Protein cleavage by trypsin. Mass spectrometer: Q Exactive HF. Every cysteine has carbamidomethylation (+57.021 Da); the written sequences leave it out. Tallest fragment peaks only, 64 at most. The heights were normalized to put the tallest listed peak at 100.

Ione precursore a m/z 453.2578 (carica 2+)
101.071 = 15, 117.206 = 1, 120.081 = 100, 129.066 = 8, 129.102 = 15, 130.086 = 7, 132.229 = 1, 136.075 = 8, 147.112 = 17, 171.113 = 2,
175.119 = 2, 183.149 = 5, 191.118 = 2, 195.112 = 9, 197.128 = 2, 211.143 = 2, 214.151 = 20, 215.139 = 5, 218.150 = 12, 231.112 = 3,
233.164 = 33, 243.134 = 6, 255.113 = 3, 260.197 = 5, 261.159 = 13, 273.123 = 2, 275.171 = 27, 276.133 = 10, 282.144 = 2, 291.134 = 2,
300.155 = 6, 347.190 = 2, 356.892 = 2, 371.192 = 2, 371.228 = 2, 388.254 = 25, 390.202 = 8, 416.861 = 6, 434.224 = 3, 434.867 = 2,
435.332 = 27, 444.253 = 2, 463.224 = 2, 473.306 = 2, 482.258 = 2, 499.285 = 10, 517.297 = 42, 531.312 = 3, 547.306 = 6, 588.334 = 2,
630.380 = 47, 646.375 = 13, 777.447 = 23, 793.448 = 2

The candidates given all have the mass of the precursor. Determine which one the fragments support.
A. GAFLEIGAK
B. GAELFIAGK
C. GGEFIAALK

A; GAFLEIGAK.

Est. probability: 0.99
Annotation: 147.112: y1 +K; 218.150: y2 +A; 275.171: y3 +G; 388.254: y4 +I; 517.297: y5 +E; 630.380: y6 +L; 777.447: y7 +F; 129.066: b2 +GA; 276.133: b3 +F; 129.102: y1-H2O; 130.086: y1-NH3; 371.228: y4-NH3; 499.285: y5-H2O; 101.071: a2; 444.253: prec-H2O++; 171.113: int IG; 215.139: int LE-CO; 233.164: int FL-CO; 243.134: int LE; 261.159: int FL; 282.144: int EIG-H2O; 300.155: int EIG; 371.192: int EIGA; 390.202: int FLE; 120.081: immonium F